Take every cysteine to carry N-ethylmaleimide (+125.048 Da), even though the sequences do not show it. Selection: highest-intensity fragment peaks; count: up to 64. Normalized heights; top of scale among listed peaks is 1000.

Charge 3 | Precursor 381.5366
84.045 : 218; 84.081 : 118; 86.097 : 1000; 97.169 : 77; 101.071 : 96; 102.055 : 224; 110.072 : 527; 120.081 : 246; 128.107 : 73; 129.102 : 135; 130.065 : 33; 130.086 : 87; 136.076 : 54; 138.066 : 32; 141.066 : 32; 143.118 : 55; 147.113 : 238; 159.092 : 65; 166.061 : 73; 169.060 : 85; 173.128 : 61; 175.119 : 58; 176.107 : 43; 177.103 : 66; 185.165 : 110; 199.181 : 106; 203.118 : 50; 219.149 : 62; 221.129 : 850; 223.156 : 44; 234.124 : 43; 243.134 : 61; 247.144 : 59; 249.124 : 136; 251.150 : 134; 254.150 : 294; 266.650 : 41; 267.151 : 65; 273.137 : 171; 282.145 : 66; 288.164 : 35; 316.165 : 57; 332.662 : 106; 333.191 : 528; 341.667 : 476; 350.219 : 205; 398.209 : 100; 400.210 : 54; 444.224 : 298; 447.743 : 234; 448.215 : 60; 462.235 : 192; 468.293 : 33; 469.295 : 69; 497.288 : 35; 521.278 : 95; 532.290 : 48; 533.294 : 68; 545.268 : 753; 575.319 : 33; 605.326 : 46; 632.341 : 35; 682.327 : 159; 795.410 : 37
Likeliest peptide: TFVIHPDTGR (secure)
Modifications: none; Monoisotopic mass: 1141.5880 Da; Error: -0.0 ppm; Species: Drosophila melanogaster
Fragment ions:
  86.097 imm. L/I
  110.072 imm. H
  120.081 imm. F
  175.119 y1
  219.149 FV-CO internal
  221.129 a2
  223.156 IH-CO internal
  247.144 FV internal
  249.124 b2
  251.150 IH internal
  273.137 y5^2+
  316.165 y3-NH3
  332.662 y6-H2O^2+
  333.191 y3
  341.667 y6^2+
  350.219 VIH internal
  398.209 y7^2+
  447.743 y8^2+
  448.215 y4
  497.288 FVIH internal
  521.278 y9^2+
  545.268 y5
  682.327 y6
  795.410 y7

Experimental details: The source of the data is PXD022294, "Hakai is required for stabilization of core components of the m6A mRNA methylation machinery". Sample species: Drosophila melanogaster. The study asks how the E3 ubiquitin ligase Hakai contributes to the m6A mRNA methyltransferase complex in Drosophila S2R+ cells. Proteome analyses compared Hakai-depleted cells with lacZ dsRNA control cells using SILAC forward and reverse label swaps, and label-free proteomes were acquired for control knockdowns. Sample details: strain: S2R+; material: cells; genotype: control knockdown (lacZ dsRNA). Proteins were proteolysed with trypsin. The measurements used Q Exactive Plus as the mass spectrometer and HCD for fragmentation.